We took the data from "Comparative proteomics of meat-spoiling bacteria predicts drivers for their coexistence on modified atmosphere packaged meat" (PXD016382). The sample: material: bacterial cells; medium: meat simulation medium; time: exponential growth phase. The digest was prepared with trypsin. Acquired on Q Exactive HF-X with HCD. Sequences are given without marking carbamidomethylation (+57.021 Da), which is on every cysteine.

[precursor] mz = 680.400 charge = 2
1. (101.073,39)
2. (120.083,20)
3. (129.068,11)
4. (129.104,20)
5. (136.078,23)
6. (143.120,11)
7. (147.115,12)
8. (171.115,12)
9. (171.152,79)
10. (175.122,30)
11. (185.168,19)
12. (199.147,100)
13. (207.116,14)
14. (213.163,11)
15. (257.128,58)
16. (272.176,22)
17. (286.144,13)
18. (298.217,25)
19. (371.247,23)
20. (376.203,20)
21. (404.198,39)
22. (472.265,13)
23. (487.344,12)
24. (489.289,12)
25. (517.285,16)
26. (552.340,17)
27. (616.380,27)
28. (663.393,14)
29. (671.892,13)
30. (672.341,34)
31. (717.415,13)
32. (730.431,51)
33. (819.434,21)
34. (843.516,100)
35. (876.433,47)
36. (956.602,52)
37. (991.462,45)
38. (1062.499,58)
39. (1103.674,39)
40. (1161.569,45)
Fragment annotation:
ion	m/z
y(1)	175.122
y(4)	487.344
y(6)	730.431
y(7)	843.516
y(8)	956.602
y(9)	1103.674
y(9)^2+	552.340
b(2)	129.068
b(3)	257.128
b(4)	404.198
b(5)	517.285
a(2)	101.073
a(4)	376.203
a(5)	489.289
precursor-NH3^2+	671.892
imm. F	120.083
Candidates:
1) AGQFILNEALKR (prob. 99%)
Modified residues: none
Molecular formula: C61H102N18O17
Matched intensity: 43%
Backbone bonds with an ion: 7 of 11
Protein match: NAD(P)-dependent oxidoreductase (BTBSAS_10138, A0A1D2LC33)
Location: 12-23
Precursor neutral mass: 1358.785 Da
Stretches of unproven order: A1-G2, N7-E8, A9-K11